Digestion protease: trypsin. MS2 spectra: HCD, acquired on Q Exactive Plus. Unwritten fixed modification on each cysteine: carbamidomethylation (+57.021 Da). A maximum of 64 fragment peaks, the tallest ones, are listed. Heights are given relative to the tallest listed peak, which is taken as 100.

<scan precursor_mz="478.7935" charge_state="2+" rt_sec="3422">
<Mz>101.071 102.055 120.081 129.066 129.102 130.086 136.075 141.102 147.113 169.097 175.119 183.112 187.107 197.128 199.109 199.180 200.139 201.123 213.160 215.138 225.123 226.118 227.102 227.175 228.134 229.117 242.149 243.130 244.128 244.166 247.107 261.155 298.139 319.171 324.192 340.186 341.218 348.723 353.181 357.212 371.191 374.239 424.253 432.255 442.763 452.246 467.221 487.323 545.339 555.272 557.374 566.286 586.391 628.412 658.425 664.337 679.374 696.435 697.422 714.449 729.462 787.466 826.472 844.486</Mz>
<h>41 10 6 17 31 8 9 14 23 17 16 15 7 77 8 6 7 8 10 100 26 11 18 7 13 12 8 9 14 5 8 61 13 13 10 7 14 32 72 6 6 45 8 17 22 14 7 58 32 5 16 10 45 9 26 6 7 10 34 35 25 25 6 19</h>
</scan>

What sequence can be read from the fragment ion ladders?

Precursor at m/z 478.7935 and 2+, hence neutral mass 955.572 Da.

y series | from C-terminus | start H2O + H+ (19.018):
y1 147.113: +128.095 = K
y2 261.155: +114.042 = N
y3 374.239: +113.084 = L/I
y4 487.323: +113.084 = L/I
y5 586.391: +99.068 = V
y6 714.449: +128.058 = Q
Intact peptide (MH+) less the final y ion: 242.13 = tentatively E + L/I, or K + N, order unknown

b ladder as read from the N-terminus, with a proton (1.007) as the base:
b2 243.130: +242.123 = tentatively E + L/I, or K + N, order unknown
b3 371.191: +128.061 = Q

That gives [gap 242.123]QVLLNK; these steps do not settle the rest. Any L could be I.

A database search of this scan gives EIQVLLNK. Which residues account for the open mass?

- EI: calculated 242.127, observed 242.123
Total: 955.570 Da calculated, 955.572 Da from the precursor.

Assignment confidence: high, 99%
Assignments: immonium Q 101.071, a1+ 102.055, y1-H2O+ 129.102, y1-NH3+ 130.086, y1+ 147.113, LL-CO internal 199.180, QV-CO internal 200.139, VL internal 213.160, a2+ 215.138, b2-H2O+ 225.123, LL internal 227.175, QV internal 228.134, IQ internal 242.149, b2+ 243.130, y2-NH3+ 244.128, y4++ 244.166, y2+ 261.155, IQV internal 341.218, b3-H2O+ 353.181, y3-NH3+ 357.212, b3+ 371.191, y3+ 374.239, b4-H2O+ 452.246, y4+ 487.323, y5+ 586.391, y6-NH3+ 697.422, y6+ 714.449
Probable second peptide in the scan: APEILLGSR (2+, m/z 478.28): b2+ 169.097, y1+ 175.119, b3+ 298.139, y3+ 319.171, y4+ 432.255, y5+ 545.339, y6+ 658.425, y7+ 787.466